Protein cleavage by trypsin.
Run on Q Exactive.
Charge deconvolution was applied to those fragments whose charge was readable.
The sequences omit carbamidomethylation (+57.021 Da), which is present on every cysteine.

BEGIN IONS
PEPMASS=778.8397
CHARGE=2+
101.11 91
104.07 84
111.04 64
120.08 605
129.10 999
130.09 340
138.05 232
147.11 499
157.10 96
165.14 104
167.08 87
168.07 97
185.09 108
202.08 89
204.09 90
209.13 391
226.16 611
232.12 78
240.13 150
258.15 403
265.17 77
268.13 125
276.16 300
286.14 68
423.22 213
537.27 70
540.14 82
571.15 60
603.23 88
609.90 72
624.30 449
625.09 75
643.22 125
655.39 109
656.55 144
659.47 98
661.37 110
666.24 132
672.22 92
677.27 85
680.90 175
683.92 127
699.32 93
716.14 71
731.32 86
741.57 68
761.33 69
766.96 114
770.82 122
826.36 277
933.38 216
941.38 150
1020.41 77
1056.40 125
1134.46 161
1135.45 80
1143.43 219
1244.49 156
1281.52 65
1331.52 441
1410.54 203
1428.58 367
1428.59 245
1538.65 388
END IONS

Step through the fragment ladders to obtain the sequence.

Precursor at m/z 778.8397 and 2+, hence neutral mass 1555.665 Da.

y series read C-terminus first; origin at water plus a proton (19.018):
y1 147.11: +128.09 = K
y2 276.16: +129.05 = E
y3 423.22: +147.06 = F
y4 537.27: +114.05 = N
y5 624.30: +87.03 = S
y7 826.36: +202.06 = a gap that fits A + M, or D + S (order open)
y8 941.38: +115.02 = D
y9 1056.40: +115.02 = D
y10 1143.43: +87.03 = S
y11 1244.49: +101.06 = T
y12 1331.52: +87.03 = S
y13 1428.58: +97.06 = P
End of the y ladder to MH+: 128.09 = K

Here is the b series, read from the N-terminus and starting from a proton (1.007):
b2 226.16: +225.15 = a gap that fits K + P (order open)
b? 731.32: +505.16 = an unread stretch
b? 933.38: +202.06 = a gap that fits A + M, or D + S (order open)
b? 1020.41: +87.03 = S
b? 1134.46: +114.05 = N
b? 1281.52: +147.06 = F
Gap from the last b ion to MH+ - H2O: 257.14 = a gap that fits E + K, or R + T (order open)

Result: KPSTSDD<202.06>SNFEK, incomplete where a mass is shown.

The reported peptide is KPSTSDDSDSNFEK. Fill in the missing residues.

The gap of 202.06 is SD, calculated 202.059.
Its calculated mass is 1555.664 Da, and the precursor gives 1555.665.

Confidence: very strong, 99%
Fragment ions: y1-H2O = 129.10, b2 = 226.16, immonium F = 120.08, y1 = 147.11, y5 = 624.30, y12 = 1331.52, y2-H2O = 258.15, b2-NH3 = 209.13, y13 = 1428.58, y1-NH3 = 130.09, y2 = 276.16, y7 = 826.36, y10 = 1143.43, b9 = 933.38, y3 = 423.22, b11 = 1134.46, y11 = 1244.49, y8 = 941.38, y9 = 1056.40, internal PST-H2O = 268.13, internal PS = 185.09, internal PS-CO = 157.10, a1 = 101.11, internal SN = 202.08, internal PSTSDD = 603.23, internal PS-H2O = 167.08, b7 = 731.32, b10 = 1020.41, y4 = 537.27, internal PST = 286.14, b12 = 1281.52